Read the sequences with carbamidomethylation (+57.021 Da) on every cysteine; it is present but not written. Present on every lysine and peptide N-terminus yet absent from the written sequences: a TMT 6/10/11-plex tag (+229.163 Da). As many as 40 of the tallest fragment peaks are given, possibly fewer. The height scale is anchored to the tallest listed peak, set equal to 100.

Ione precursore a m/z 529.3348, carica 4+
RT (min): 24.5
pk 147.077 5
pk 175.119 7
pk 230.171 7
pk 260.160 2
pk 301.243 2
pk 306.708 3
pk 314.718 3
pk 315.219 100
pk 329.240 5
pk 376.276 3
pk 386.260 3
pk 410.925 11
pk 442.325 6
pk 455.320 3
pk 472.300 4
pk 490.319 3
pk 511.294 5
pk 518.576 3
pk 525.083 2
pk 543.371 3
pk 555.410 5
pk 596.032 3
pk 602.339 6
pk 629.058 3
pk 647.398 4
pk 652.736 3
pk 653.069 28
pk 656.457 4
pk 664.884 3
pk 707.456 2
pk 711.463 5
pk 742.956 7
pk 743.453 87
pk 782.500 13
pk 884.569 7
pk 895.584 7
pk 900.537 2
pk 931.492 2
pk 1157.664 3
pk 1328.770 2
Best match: VLLTLDEKDPKR, confident
Matched intensity: 70% | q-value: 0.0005 | Observed mass: 2113.310 Da
Peak annotations: y(1) = 175.119 | y(3)++ = 315.219 | y(6)+++ = 410.925 | y(11)+++ = 596.032 | b(1) = 329.240 | b(2) = 442.325 | b(3) = 555.410 | b(4) = 656.457 | b(6) = 884.569 | b(9)++ = 743.453 | y(3)-NH3++ = 306.708 | y(7)-NH3 = 1328.770 | y(7)-NH3++ = 664.884 | a(1) = 301.243 | precursor-NH3++++ = 525.083 | internal PK = 455.320 | internal DEK = 602.339 | cleaved tag = 230.171

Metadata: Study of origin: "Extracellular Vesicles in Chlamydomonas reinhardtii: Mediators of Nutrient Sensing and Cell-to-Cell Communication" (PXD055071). This sample is of Chlamydomonas reinhardtii origin. Sample conditions: material: extracellular vesicles from culture medium. The digesting enzyme was trypsin. Peptides were fragmented with HCD and the spectra were recorded on Orbitrap Fusion.